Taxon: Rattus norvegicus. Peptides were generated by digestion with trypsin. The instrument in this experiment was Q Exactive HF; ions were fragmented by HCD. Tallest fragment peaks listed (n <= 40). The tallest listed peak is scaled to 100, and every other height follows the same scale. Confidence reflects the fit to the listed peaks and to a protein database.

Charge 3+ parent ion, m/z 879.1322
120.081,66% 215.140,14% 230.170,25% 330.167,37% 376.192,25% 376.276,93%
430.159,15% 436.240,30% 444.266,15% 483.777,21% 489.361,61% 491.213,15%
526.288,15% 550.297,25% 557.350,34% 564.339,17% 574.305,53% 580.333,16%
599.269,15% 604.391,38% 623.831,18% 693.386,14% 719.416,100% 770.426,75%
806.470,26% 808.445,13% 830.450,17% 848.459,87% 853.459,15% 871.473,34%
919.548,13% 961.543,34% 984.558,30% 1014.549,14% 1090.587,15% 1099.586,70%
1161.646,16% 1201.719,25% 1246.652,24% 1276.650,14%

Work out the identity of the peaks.
120.08: immonium F, 215.14: TL internal, 230.17: cleaved tag, 330.17: TLD internal, 376.28: y_1, 489.36: y_2, 491.21: DFLD internal, 526.29: PVTLD internal, 574.31: b_3, 604.39: y_3, 719.42: y_4, 770.43: b_5, 830.45: y_5-H2O, 848.46: y_5, 853.46: b_6-H2O, 871.47: b_6, 961.54: y_6, 984.56: b_7, 1090.59: y_7, 1099.59: b_8, 1246.65: b_9, 1276.65: y_9

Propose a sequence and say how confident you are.
(tmt)-SQEPVTLDFLDAELEN(deam)DIK(tmt)
Estimated confidence: secure
Other possibilities: -

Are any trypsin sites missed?
No site was missed.